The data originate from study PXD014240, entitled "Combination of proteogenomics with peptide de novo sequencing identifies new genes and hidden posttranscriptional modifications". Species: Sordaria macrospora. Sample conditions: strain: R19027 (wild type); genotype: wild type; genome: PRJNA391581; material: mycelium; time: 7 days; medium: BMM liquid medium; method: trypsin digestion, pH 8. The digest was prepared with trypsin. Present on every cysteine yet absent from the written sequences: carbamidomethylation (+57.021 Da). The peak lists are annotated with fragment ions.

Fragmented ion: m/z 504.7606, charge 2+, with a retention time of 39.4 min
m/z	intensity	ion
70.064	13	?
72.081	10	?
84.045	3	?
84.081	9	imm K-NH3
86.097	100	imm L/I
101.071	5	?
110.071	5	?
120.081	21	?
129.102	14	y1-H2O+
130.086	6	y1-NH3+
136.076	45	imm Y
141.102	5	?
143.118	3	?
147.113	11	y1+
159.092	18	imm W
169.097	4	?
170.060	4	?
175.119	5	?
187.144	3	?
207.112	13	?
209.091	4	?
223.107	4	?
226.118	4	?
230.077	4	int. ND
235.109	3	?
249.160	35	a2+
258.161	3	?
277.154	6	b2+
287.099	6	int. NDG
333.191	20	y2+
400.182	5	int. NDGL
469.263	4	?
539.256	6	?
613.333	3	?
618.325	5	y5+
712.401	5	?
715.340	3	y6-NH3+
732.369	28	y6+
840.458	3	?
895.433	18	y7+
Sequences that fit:
- IYNDGLWK | 99%
Precursor error: -1.0 ppm | Matched intensity: 71% | Bonds covered: 5 of 7 | Source protein: Exo-1,4-beta-D-glucosaminidase (SMACR_05835, A0A8S8ZJT7) | Protein positions: 593-600 | Species: Sordaria macrospora | Precursor neutral mass: 1007.507 Da | Residues whose order the peaks leave open: D4-L6